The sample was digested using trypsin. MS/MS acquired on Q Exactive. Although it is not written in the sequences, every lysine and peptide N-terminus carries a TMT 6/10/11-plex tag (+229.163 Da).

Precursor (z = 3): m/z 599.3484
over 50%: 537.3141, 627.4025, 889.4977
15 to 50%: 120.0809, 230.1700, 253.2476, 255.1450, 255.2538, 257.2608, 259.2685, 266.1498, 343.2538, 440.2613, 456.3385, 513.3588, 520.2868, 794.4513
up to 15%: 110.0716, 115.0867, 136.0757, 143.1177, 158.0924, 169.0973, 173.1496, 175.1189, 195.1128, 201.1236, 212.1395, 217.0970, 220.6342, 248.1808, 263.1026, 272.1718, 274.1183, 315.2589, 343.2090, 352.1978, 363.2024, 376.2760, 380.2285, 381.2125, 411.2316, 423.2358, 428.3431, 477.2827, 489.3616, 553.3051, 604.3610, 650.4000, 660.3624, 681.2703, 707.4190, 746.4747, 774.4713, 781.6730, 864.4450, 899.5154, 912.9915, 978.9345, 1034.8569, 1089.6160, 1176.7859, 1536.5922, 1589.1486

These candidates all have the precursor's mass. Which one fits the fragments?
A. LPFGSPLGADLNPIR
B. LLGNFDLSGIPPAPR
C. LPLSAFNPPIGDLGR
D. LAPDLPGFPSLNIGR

Answer: B
b and y ions matched: 2 for A, 16 for B, 2 for C and 2 for D.

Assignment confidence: 99%
Annotation: 537.31 y5+ | 889.50 b6+ | 627.40 b4+ | 120.08 Imm-F | 230.17 tag ion | 440.26 y4+ | 456.34 b2+ | 343.25 b1+ | 255.15 y2-NH3+ | 513.36 b3+ | 794.45 y8+ | 520.29 y5-NH3+ | 266.15 int(PPA) | 707.42 y7+ | 175.12 y1+ | 315.26 a1+ | 774.47 b5+ | 272.17 y2+ | 220.63 y4++ | 195.11 int(PP) | 746.47 a5+ | 343.21 y3+ | 201.12 int(LS) | 263.10 int(FD) | 363.20 int(PPAP) | 1089.62 b8+ | 423.24 y4-NH3+ | 428.34 a2+ | 158.09 y1-NH3+ | 650.40 y6+ | 169.10 int(PA)